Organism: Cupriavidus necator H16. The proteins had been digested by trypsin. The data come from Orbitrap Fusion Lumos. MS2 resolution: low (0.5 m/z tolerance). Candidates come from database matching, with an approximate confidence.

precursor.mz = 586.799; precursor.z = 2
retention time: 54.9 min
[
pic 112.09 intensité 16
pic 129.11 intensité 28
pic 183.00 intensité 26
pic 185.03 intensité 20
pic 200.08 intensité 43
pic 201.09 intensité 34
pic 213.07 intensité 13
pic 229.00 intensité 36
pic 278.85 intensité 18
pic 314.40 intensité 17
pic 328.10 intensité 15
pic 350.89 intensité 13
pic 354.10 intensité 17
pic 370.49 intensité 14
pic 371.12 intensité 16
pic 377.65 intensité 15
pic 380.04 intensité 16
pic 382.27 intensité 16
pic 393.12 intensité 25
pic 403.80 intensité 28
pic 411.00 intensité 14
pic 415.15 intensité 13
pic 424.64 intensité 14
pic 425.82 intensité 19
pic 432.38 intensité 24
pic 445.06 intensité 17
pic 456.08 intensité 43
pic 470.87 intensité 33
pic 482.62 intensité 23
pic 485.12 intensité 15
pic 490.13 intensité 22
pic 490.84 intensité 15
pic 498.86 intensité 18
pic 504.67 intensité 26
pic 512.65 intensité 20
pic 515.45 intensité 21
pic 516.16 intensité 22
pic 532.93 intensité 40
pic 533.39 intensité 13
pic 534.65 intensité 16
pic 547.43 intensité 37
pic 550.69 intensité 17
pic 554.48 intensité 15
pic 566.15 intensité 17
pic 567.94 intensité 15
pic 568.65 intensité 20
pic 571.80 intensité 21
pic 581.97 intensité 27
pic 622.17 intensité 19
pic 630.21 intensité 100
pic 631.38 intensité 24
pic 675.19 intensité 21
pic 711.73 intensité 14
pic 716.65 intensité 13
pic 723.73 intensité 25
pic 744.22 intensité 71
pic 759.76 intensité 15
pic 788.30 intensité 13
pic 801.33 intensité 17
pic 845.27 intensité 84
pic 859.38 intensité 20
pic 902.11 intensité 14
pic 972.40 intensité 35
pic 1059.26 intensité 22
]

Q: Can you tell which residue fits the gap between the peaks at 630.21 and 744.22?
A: The step is 114.01; asparagine (N) has residue mass 114.04 and matches it.

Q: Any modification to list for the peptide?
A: No reportable modification.

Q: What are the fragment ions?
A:
ion	m/z
y6	630.21
y7 +N	744.22
y8 +T	845.27
y10 +DV	1059.26
b2 +ID	229.00
b3 +V	328.10
y4-NH3	445.06
y5-NH3	516.16
b6-H2O	622.17
y6 isotope	631.38

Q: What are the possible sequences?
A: IDVTNPATGER
Match confidence: confident, 99%
Next best: -

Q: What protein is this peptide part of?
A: NADP-dependent succinate-semialdehyde dehydrogenase I (gabD3, Q0K100), residues 27 to 37.

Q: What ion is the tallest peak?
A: Peak m/z 630.21 -> y6: the last 6 residues (PATGER), charge 1+.

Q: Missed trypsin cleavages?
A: No, none.